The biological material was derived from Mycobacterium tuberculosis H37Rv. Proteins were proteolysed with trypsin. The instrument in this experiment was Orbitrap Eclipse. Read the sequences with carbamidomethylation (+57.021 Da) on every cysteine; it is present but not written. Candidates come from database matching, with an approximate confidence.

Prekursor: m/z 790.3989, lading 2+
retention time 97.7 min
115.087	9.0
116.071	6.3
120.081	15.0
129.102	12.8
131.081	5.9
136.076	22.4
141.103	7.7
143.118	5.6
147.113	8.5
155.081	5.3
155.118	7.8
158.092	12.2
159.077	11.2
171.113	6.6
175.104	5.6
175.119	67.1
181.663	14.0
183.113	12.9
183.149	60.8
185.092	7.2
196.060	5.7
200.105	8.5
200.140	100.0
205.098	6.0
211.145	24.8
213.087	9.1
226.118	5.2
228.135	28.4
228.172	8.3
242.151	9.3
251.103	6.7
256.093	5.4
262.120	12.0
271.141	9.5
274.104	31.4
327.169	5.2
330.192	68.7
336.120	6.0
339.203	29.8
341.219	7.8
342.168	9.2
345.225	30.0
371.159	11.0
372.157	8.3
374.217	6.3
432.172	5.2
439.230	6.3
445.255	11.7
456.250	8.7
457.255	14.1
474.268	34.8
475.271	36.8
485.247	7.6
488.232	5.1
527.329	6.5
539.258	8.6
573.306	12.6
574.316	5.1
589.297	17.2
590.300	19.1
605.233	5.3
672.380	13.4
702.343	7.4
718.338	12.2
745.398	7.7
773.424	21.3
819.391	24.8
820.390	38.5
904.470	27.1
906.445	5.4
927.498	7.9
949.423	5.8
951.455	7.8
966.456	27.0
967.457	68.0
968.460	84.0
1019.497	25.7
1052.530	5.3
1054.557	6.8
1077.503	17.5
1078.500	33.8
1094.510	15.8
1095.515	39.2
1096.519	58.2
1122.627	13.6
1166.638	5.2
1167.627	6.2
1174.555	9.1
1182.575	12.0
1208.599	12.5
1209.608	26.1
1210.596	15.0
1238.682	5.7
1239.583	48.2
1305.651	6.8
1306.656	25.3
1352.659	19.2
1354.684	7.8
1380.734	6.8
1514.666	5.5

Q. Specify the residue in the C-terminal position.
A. R = arginine.

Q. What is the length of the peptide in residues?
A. Number of residues: 14.

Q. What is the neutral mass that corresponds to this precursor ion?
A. That works out to 1578.783 Da: (m/z − 1.00728) × 2.

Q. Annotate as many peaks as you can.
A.
y1	175.119
y3	374.217
y4	445.255
y5	573.306
y6	672.380
y7	773.424
y8	904.470
y9	1019.497
y10	1182.575
y11	1239.583
y12	1352.659
b2	228.135
b3	341.219
y1-NH3	158.092
a2	200.140
int(QAA)	271.141
int(GYD)	336.120
immonium Y	136.076

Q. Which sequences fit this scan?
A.
1) NIIGYDMTVQAAQR (confidence 0.99)
Likely co-fragmented peptide: TGDPLQFTEDEGIR, charge 2, m/z 789.38; its peaks: b2 159.077, b3 274.104, y3 345.225, b4 371.159, y4 474.268, y5 589.297, y6 718.338, y7 819.391, y8 966.456, y9 1094.510